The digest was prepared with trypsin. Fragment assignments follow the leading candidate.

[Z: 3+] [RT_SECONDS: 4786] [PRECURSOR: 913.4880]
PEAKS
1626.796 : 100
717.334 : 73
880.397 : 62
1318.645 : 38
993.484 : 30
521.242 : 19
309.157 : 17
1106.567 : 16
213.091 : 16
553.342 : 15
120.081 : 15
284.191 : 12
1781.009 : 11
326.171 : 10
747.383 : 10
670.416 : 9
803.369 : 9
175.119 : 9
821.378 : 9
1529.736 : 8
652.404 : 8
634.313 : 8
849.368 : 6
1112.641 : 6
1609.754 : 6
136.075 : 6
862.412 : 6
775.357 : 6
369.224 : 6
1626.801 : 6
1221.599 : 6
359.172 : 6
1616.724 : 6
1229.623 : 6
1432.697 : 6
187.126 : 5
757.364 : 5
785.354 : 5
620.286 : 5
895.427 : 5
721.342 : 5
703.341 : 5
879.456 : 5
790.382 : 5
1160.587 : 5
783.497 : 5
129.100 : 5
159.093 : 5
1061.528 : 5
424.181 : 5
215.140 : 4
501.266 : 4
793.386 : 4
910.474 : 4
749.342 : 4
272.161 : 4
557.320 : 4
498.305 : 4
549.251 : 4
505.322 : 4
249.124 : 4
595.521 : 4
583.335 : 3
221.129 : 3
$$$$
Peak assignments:
175.119,y1
549.251,y4
620.286,y5
717.334,y6
359.172,y6²⁺
880.397,y7
993.484,y8
1106.567,y9
1221.599,y10
1318.645,y11
1432.697,y12
1529.736,y13
1626.796,y14
670.416,b7
783.497,b8
1112.641,b11
1609.754,y14-NH3
862.412,y15-H2O²⁺
1061.528,y19-H2O²⁺
652.404,b7-H2O
215.140,internal-LT
309.157,internal-PPN
326.171,internal-LDP
424.181,internal-DPPN
136.075,imm(Y)
Potential peptides:
- LAVLTTALTLDPPNPDLIYPAMQDR	confident
PTMs: none; Calculated monoisotopic mass: 2737.4361 Da; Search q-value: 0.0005; Neutral mass: 2737.442 Da; Order not shown by the fragments: L1-A7, T9-D11, M22-D24